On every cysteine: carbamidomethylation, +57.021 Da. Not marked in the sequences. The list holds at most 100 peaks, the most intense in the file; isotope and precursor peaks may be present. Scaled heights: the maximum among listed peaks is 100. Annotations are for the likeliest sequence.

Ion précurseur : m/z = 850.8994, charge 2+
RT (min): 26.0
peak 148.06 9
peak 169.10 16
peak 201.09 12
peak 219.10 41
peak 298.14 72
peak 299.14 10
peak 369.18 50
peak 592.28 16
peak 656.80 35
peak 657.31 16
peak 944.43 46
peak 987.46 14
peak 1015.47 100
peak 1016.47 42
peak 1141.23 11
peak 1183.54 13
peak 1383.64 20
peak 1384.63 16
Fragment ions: 148.06 y1, 169.10 int(AP), 201.09 y2-H2O, 219.10 y2, 298.14 int(EAP), 299.14 int(EAP) 13C, 369.18 int(EAPA), 592.28 b11^2, 656.80 b12^2, 657.31 b12^2 13C, 944.43 b8, 1015.47 b9, 1016.47 b9 13C, 1183.54 b11, 1383.64 b13, 1384.63 b13 13C
Ranked matches:
1. ERAEETVEAPAEAVAE	90%
Mods: none | Chemical formula: C70H113N19O30 | Calculated monoisotopic mass: 1699.7901 Da | Bond coverage: 7 of 15 | Organism: Caulobacter vibrioides | Peptide ends: one end was not made by the enzyme

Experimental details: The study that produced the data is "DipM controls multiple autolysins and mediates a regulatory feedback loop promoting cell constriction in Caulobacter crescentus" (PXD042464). The sample originates from Caulobacter vibrioides. Recorded for this sample: strain: NA1000 derivative; material: cells; extract: anti-FLAG co-immunoprecipitation after formaldehyde crosslinking. Digested with trypsin. Which instrument and fragmentation? Q Exactive Plus and HCD.